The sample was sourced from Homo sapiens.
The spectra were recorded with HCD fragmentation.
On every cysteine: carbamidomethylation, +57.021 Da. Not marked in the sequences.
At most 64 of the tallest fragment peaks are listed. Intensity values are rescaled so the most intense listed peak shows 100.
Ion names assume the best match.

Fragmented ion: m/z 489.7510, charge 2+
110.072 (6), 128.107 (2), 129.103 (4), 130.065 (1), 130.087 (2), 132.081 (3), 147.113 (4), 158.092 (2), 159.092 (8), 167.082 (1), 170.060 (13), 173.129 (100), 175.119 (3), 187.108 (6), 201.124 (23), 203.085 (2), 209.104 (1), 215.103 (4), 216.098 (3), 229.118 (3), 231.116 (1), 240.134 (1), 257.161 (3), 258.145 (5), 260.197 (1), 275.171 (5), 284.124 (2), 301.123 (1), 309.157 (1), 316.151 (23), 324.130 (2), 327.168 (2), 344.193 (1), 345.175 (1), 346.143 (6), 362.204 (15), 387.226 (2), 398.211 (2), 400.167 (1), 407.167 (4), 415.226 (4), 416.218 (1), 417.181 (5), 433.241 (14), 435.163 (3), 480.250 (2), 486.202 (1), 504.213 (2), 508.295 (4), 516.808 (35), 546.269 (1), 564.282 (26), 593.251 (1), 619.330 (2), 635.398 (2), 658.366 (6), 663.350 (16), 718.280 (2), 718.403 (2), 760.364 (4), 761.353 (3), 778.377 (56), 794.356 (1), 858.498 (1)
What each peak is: 147.113 -> y1; 275.171 -> y2; 362.204 -> y3; 433.241 -> y4; 564.282 -> y5; 663.350 -> y6; 778.377 -> y7; 201.124 -> b2; 316.151 -> b3; 129.103 -> y1-H2O; 130.087 -> y1-NH3; 257.161 -> y2-H2O; 258.145 -> y2-NH3; 344.193 -> y3-H2O; 345.175 -> y3-NH3; 416.218 -> y4-NH3; 760.364 -> y7-H2O; 761.353 -> y7-NH3; 173.129 -> a2; 187.108 -> DV-CO internal; 203.085 -> MA internal; 215.103 -> DV internal; 216.098 -> SQ internal; 229.118 -> LD internal; 231.116 -> VM internal; 346.143 -> DVM internal; 417.181 -> DVMA internal
Peptide call: SLDVMASQK (confident)
Modifications: none
Molecular formula: C40H71N11O15S
Calculated mass: 977.4852 Da
Explained intensity: 72%
Bonds covered: 7 of 8
Protein match: Myelin basic protein (MBP, P02686)
Protein positions: 130-138
Taxon: Homo sapiens
Residues whose order the peaks leave open: S1-L2